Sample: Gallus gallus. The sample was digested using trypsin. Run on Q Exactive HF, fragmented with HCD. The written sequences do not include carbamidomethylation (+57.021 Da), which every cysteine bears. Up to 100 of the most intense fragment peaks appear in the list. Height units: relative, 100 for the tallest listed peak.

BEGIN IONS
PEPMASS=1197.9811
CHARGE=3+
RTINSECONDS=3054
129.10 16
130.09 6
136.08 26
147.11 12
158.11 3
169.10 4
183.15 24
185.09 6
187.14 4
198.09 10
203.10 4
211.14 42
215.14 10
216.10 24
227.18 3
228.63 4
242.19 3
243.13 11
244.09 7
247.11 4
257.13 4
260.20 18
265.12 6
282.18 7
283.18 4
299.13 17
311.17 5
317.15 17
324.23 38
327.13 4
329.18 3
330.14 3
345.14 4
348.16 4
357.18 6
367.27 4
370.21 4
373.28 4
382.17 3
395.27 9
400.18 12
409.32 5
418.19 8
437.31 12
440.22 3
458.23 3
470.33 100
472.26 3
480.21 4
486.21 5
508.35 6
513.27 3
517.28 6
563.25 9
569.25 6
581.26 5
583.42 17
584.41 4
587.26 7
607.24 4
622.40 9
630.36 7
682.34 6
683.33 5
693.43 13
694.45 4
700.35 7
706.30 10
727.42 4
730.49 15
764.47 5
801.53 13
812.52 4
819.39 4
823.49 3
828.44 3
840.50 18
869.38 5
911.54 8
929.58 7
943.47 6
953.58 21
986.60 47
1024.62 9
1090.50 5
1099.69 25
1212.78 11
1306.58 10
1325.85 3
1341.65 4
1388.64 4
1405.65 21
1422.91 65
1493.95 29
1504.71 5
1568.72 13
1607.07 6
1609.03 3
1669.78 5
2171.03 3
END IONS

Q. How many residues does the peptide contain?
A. 32 residues long.

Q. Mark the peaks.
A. 147.11 [y1], 260.20 [y2], 373.28 [y3], 187.14 [y3++], 470.33 [y4], 583.42 [y5], 730.49 [y6], 801.53 [y7], 929.58 [y8], 986.60 [y9], 1099.69 [y10], 1212.78 [y11], 1325.85 [y12], 1422.91 [y13], 1493.95 [y14], 243.13 [b2], 357.18 [b3], 486.21 [b4], 587.26 [b5], 700.35 [b6], 828.44 [b7], 943.47 [b8], 1090.50 [b9], 1306.58 [b11], 1405.65 [b12], 1568.72 [b13], 1669.78 [b14], 129.10 [y1-H2O], 130.09 [y1-NH3], 242.19 [y2-H2O], 953.58 [y18-NH3++], 569.25 [b5-H2O], 682.34 [b6-H2O], 683.33 [b6-NH3], 1341.65 [b12-CH4SO], 1504.71 [b13-CH4SO], 215.14 [a2], 329.18 [a3], 458.23 [a4], 169.10 [internal-AP], 183.15 [internal-PL-CO], 185.09 [internal-TT-H2O], 198.09 [internal-TN-H2O], 203.10 [internal-TT], 211.14 [internal-PL], 216.10 [internal-TN], 227.18 [internal-LL], 244.09 [internal-EN], 247.11 [internal-YT-H2O], 257.13 [internal-GQA], 265.12 [internal-YT], 282.18 [internal-IAP], 299.13 [internal-TTN-H2O], 317.15 [internal-TTN], 324.23 [internal-PLL], 327.13 [internal-NET-H2O], 345.14 [internal-NET], 395.27 [internal-IAPL], 418.19 [internal-TTNT], 437.31 [internal-PLLL], 480.21 [internal-YTTN], 622.40 [internal-PLLLGQ], 136.08 [imm. Y]

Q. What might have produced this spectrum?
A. LENETLKDM(ox)SEVYTTNTIAPLLLGQAFLPLLK (secure)